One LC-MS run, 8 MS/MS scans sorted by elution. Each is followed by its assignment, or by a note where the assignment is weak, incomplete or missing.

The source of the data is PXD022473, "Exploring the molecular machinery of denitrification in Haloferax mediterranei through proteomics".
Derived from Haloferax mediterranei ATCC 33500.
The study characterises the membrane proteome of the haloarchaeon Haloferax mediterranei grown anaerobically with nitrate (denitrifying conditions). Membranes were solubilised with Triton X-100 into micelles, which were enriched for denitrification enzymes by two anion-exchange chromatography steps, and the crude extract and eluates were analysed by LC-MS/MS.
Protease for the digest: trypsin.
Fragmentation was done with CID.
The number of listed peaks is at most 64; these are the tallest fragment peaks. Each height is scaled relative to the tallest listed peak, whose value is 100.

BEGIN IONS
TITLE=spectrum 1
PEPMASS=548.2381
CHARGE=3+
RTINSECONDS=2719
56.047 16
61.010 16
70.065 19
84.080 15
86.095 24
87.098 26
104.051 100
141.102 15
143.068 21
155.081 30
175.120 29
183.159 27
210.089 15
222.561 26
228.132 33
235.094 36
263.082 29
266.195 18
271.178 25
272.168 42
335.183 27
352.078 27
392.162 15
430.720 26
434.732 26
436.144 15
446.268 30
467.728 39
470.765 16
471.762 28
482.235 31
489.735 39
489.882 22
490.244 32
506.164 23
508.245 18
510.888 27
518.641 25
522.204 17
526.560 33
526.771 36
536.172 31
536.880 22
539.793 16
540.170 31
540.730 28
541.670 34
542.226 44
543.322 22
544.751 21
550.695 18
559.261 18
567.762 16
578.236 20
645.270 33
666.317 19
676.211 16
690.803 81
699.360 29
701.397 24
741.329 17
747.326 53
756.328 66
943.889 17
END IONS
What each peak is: y1 = 175.120; y4 = 446.268; y5 = 543.322; y5^2+ = 272.168; y7 = 701.397; y10^2+ = 470.765; y14^2+ = 690.803; y15^2+ = 756.328; y2-NH3 = 271.178; y15-H2O^2+ = 747.326; a2 = 235.094; precursor-H2O^3+ = 542.226; imm P = 70.065; imm L/I = 86.095; imm M = 104.051
Call: MMGETDPAASAPGTIR with a calcium ion in place of two protons (+37.947 Da) (unlocalised)
Reliability: weak, 40%
Not ruled out: another sequence or form - weak, 60%

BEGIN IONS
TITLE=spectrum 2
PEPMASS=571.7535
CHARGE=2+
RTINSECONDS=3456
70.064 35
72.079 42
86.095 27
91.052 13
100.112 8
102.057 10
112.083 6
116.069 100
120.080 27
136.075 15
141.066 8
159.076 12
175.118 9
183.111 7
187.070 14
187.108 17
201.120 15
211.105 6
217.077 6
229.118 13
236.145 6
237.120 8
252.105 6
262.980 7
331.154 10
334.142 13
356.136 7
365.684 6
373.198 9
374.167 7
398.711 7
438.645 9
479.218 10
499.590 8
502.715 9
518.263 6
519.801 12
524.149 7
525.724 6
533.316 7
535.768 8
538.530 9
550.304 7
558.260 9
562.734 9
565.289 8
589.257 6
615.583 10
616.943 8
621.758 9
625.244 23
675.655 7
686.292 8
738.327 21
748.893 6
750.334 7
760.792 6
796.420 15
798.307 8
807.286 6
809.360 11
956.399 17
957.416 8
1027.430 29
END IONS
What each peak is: y1 = 116.069; y2 = 187.108; y6 = 625.244; y7 = 738.327; y8 = 809.360; b2 = 187.070; b3 = 334.142; b5 = 518.263; b9 = 956.399; b10 = 1027.430; a2 = 159.076; imm P = 70.064; imm L/I = 86.095; imm F = 120.080
Call: ADFAIETGEAP and a sodium ion in place of a proton (+21.982 Da), position not fixed by the fragments
Reliability: strong, 90%
Protein: (2Fe-2S)-binding protein (fdx, I3R5R2); Taxon: Haloferax mediterranei

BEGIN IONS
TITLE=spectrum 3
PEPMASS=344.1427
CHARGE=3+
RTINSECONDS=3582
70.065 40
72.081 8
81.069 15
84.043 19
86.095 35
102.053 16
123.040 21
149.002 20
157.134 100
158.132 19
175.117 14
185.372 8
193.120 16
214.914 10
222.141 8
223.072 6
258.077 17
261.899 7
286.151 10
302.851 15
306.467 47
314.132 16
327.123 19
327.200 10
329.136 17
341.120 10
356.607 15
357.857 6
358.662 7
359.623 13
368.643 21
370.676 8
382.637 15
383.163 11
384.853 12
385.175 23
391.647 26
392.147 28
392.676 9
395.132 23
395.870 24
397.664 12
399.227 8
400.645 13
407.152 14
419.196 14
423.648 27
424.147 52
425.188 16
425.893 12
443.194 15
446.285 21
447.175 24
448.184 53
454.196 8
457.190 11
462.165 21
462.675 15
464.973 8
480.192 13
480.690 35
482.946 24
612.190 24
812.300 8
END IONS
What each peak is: a2 = 157.134; imm L/I = 86.095
Call: AIGIDLM[Oxidation]DE + a calcium ion in place of two protons (+37.947 Da) (site open)
Reliability: very weak, 30%
Not ruled out: another sequence or form - moderate, 70%

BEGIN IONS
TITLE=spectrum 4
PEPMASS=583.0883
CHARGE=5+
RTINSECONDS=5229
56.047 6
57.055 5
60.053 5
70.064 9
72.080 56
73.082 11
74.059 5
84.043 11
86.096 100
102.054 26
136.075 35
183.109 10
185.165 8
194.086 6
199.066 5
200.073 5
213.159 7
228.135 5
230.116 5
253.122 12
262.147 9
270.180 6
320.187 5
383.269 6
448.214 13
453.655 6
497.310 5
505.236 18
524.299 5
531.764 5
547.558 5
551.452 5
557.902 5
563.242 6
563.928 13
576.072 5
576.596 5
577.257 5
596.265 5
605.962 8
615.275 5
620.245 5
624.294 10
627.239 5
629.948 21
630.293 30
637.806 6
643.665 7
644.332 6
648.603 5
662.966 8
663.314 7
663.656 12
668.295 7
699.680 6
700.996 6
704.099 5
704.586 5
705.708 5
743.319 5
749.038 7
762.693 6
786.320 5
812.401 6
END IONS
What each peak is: y2 = 262.147; y4 = 448.214; y5 = 505.236; y5^2+ = 253.122; y6 = 668.295; y15^3+ = 563.242; y16^3+ = 596.265; y17^3+ = 629.948; y18^3+ = 662.966; y21^3+ = 762.693; b3 = 270.180; b4 = 383.269; b5 = 497.310; b8 = 812.401; LV-CO internal = 185.165; LV internal = 213.159; LN internal = 228.135; imm P = 70.064; imm V = 72.080; imm T = 74.059; imm E-H2O = 84.043; imm L/I = 86.096; imm E = 102.054; imm Y = 136.075; imm V M+1 = 73.082
Call: VGLLNEGELVTVGRPDQLVSEYGGESR + a calcium ion in place of two protons (+37.947 Da) (site open)
Reliability: strong, 90%
Protein: ABC transporter ATP-binding protein (abcA, I3R3B0); Taxon: Haloferax mediterranei

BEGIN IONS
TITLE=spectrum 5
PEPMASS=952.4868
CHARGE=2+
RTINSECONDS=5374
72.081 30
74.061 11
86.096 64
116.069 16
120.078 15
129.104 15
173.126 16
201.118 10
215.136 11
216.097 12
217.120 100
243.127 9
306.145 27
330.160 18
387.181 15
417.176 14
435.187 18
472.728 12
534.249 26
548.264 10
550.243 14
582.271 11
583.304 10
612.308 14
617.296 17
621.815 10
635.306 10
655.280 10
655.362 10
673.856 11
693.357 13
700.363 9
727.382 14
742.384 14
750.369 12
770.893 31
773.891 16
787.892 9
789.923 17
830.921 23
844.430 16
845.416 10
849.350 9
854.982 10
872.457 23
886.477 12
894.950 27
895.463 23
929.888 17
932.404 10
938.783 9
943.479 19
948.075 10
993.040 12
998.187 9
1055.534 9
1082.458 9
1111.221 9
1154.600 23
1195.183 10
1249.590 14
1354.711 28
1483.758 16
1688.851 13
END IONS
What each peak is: y1 = 116.069; y2 = 217.120; y5 = 550.243; y7 = 750.369; y11 = 1249.590; b6 = 655.362; b9 = 1055.534; b10 = 1154.600; b12 = 1354.711; b13 = 1483.758; b13^2+ = 742.384; b14^2+ = 770.893; b15^2+ = 844.430; b16^2+ = 894.950; b11-H2O^2+ = 612.308; precursor-H2O^2+ = 943.479; GFT internal = 306.145; EGFT internal = 435.187; imm V = 72.081; imm T = 74.061; imm L/I = 86.096; imm F = 120.078
Call: LAELLDRDEVSIEGFTP
Reliability: very strong, 99%
PTMs: none; Protein: Signal peptide peptidase SppA (sppA, I3R2W6); Taxon: Haloferax mediterranei

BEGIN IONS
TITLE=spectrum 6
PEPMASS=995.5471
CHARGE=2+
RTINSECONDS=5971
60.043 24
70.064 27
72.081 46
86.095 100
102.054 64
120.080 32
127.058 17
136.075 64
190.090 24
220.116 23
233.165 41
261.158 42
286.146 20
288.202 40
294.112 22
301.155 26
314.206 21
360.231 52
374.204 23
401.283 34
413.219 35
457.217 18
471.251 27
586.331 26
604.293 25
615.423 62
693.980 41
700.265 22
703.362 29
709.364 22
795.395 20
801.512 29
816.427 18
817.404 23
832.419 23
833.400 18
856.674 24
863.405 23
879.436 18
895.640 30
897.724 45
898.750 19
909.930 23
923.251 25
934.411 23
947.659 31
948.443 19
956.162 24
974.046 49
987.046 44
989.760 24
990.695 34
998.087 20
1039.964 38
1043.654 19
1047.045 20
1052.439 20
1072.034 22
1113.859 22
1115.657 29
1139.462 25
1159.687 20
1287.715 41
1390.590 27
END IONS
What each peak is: y2 = 288.202; y3 = 401.283; y5 = 615.423; y7 = 801.512; y9 = 1043.654; y11 = 1287.715; b2 = 261.158; b3 = 360.231; b5 = 604.293; b6 = 703.362; b7 = 832.419; b14^2+ = 795.395; b4-H2O = 471.251; a2 = 233.165; precursor-NH3^2+ = 987.046; VTL internal = 314.206; imm S = 60.043; imm V = 72.081; imm L/I = 86.095; imm E = 102.054; imm F = 120.080
Call: IFVEDVEDAK[Carbamyl]SVTLILR
Reliability: strong, 90%
PTMs: carbamylation on K10

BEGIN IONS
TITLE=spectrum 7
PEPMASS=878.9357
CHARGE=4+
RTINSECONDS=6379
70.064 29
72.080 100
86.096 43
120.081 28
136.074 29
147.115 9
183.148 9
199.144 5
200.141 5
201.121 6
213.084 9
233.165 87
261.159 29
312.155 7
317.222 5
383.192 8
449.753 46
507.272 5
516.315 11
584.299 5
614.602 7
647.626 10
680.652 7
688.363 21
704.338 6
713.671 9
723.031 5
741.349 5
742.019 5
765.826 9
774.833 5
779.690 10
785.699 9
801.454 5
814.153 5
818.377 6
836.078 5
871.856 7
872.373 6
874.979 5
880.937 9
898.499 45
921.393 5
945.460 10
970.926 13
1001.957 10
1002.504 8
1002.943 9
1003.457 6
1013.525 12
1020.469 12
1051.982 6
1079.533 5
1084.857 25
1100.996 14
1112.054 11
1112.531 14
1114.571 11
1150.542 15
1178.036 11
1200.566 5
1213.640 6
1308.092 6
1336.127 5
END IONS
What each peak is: y1 = 147.115; y3 = 317.222; y5 = 516.315; y7 = 688.363; y8 = 801.454; y9 = 898.499; y9^2+ = 449.753; y10 = 1013.525; y10^2+ = 507.272; y11 = 1114.571; y12 = 1213.640; y17^2+ = 880.937; y18^2+ = 945.460; y21^2+ = 1112.054; b2 = 261.159; a2 = 233.165; VV internal = 199.144; VT internal = 201.121; DPIG internal = 383.192; PGTLTN internal = 584.299; imm P = 70.064; imm V = 72.080; imm L/I = 86.096; imm F = 120.081; imm Y = 136.074
Call: FIPGTLTNPDYAGYIEPDVVVVTDPIGDAQAVK with a calcium ion in place of two protons (+37.947 Da) (unlocalised)
Reliability: weak, 40%
Not ruled out: another sequence or form - weak, 60%

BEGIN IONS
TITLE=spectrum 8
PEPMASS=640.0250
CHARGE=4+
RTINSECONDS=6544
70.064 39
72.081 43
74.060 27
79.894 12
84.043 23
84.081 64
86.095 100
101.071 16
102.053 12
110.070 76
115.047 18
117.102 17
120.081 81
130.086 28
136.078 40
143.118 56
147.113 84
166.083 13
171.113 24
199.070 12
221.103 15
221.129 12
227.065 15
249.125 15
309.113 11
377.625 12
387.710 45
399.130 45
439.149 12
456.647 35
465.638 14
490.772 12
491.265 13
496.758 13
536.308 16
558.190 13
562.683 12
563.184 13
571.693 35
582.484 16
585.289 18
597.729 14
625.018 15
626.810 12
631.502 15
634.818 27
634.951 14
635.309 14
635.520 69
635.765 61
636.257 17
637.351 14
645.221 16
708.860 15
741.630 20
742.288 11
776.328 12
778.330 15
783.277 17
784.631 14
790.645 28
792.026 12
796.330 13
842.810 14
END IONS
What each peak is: y1 = 147.113; y1^2+ = 74.060; y4 = 536.308; y5 = 637.351; y6^2+ = 387.710; y8^2+ = 496.758; y10^2+ = 634.818; y19^3+ = 796.330; b2 = 171.113; y1-NH3 = 130.086; b5-H2O = 563.184; a2 = 143.118; precursor-H2O^4+ = 635.520; precursor-NH3^4+ = 635.765; TF-CO internal = 221.129; TF internal = 249.125; imm V = 72.081; imm E-H2O = 84.043; imm K-NH3 = 84.081; imm L/I = 86.095; imm Q = 101.071; imm H = 110.070; imm F = 120.081
Call: AVQDETDDETFFEFAHTLFEK + a calcium ion in place of two protons (+37.947 Da) (site open)
Reliability: weak, 40%
Not ruled out: another sequence or form - weak, 60%